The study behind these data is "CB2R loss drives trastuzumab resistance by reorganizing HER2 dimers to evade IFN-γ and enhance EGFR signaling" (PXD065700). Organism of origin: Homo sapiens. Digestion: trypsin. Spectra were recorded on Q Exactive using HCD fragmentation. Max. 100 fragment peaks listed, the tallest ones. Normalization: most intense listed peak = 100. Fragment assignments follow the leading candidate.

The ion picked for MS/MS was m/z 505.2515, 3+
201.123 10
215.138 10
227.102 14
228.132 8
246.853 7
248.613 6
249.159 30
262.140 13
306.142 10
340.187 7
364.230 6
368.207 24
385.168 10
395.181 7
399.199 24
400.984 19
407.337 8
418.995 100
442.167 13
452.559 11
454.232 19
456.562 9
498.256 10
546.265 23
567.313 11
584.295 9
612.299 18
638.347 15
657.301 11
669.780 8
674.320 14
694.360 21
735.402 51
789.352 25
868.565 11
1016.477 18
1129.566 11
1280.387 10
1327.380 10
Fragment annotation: 262.140 (y(2)+ +DK); 399.199 (y(3)+ +H); 546.265 (y(4)+ +F); 674.320 (y(5)+ +Q); 789.352 (y(6)+ +D); 395.181 (y(6)++); 1016.477 (y(8)+ +NL); 1129.566 (y(9)+ +L); 452.559 (y(11)+++ +PE); 385.168 (b(3)+ +(cam)-TPE); 498.256 (b(4)+ +L); 612.299 (b(5)+ +N); 657.301 (y(5)-NH3+); 228.132 (a(2)+); 340.187 (internal PEL); 454.232 (internal PELN); 567.313 (internal PELNL)
Best hit: (cam)-TPELNLDQFHDK
Match confidence: 70%